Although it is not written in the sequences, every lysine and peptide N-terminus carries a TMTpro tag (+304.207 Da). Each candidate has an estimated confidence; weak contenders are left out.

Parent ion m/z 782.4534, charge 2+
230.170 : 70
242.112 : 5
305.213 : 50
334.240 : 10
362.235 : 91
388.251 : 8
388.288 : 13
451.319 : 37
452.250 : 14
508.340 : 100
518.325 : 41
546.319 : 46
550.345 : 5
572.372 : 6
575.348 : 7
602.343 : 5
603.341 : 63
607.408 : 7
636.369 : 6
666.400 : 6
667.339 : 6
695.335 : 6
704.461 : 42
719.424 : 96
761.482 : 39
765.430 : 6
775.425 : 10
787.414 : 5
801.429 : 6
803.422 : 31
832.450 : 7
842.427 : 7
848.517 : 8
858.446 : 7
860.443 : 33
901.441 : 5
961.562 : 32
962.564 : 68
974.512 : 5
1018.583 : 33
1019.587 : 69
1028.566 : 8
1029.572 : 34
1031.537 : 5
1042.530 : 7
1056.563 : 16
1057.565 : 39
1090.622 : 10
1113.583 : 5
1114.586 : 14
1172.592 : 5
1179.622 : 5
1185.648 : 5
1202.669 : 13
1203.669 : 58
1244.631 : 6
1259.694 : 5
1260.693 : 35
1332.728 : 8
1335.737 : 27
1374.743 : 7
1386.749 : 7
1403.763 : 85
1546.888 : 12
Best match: GP(ox)AGP(ox)SGPVGK
Confidence: 75%
Other candidates: something else (confidence 25%)
Neutral mass: 1562.892 Da
Marked peaks:
242.11 int. P(ox)AG
305.21 intact tag
334.24 a_1
362.24 b_1
451.32 y_1
508.34 y_2
518.33 a_3
546.32 b_3
575.35 a_4
603.34 b_4
607.41 y_3
704.46 y_4
761.48 y_5
775.43 a_6
803.42 b_6
832.45 a_7
842.43 b_7-H2O
848.52 y_6
860.44 b_7
961.56 y_7
1018.58 y_8
1028.57 a_9
1056.56 b_9
1113.58 b_10
1185.65 y_10-NH3
1202.67 y_10

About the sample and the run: Source species: Mus musculus. Protease: trypsin. MS used: Orbitrap Fusion Lumos.